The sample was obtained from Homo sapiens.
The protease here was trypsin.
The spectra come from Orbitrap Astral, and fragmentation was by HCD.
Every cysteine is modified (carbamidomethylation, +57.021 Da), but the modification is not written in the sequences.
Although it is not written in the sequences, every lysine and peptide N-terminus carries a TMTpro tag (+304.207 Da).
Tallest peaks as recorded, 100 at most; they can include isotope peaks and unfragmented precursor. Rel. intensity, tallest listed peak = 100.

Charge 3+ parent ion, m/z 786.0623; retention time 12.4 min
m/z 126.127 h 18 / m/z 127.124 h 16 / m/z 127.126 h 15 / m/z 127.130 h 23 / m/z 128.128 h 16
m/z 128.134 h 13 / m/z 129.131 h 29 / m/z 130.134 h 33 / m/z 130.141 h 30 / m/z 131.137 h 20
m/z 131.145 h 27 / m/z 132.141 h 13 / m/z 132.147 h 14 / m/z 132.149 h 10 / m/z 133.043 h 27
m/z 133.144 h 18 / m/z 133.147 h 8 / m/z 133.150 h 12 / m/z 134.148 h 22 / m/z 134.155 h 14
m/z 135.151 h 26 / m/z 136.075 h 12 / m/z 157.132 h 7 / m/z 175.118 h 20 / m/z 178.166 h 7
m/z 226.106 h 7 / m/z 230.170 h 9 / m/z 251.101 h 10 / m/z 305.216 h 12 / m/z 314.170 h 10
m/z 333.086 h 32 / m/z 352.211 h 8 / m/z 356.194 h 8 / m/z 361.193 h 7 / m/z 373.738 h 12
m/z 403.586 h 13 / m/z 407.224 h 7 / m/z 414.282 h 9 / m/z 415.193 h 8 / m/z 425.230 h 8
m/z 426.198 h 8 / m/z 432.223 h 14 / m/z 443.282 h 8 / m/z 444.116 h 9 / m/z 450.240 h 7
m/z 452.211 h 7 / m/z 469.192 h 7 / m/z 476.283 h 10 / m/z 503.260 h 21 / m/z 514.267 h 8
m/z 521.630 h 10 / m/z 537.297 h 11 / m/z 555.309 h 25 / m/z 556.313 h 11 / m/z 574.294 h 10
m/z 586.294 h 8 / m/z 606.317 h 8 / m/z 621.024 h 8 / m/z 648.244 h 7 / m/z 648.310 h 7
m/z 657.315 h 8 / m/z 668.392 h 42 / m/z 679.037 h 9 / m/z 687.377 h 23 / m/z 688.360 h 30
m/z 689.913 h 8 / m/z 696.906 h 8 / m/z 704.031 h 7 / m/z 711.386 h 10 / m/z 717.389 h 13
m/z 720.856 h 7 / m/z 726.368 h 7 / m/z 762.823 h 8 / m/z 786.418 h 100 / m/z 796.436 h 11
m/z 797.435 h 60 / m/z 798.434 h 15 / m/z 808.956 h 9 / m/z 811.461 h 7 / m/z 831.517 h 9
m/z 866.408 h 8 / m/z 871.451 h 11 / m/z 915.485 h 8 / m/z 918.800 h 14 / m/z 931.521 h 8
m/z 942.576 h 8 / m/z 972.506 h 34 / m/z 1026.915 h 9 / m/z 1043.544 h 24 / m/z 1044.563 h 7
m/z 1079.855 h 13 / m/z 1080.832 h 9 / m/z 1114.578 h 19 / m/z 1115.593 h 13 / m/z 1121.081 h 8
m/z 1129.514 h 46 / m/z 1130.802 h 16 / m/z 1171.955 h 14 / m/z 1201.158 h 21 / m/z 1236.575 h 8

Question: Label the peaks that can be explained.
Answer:
m/z 175.12: y1
m/z 432.22: y3
m/z 503.26: y4
m/z 687.38: y6
m/z 915.49: y8
m/z 972.51: y9
m/z 1043.54: y10
m/z 1114.58: y11
m/z 555.31: b2
m/z 668.39: b3
m/z 797.44: b4
m/z 1129.51: b7
m/z 415.19: y3-NH3
m/z 537.30: b2-H2O
m/z 314.17: int EAL
m/z 333.09: int CGD
m/z 133.04: immonium C(cam)
m/z 136.08: immonium Y
m/z 305.22: intact tag
m/z 126.13: reporter
m/z 127.12: reporter
m/z 127.13: reporter
m/z 127.13: reporter
m/z 128.13: reporter
m/z 128.13: reporter
m/z 129.13: reporter
m/z 130.13: reporter
m/z 130.14: reporter
m/z 131.14: reporter
m/z 131.15: reporter
m/z 132.14: reporter
m/z 132.15: reporter
m/z 132.15: reporter
m/z 133.14: reporter
m/z 133.15: reporter
m/z 133.15: reporter
m/z 134.15: reporter
m/z 134.16: reporter
m/z 135.15: reporter
m/z 556.31: b2 iso1
m/z 798.43: b4 iso1

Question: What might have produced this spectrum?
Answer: SYLECGDLAAGVEALAQER, confident, 99%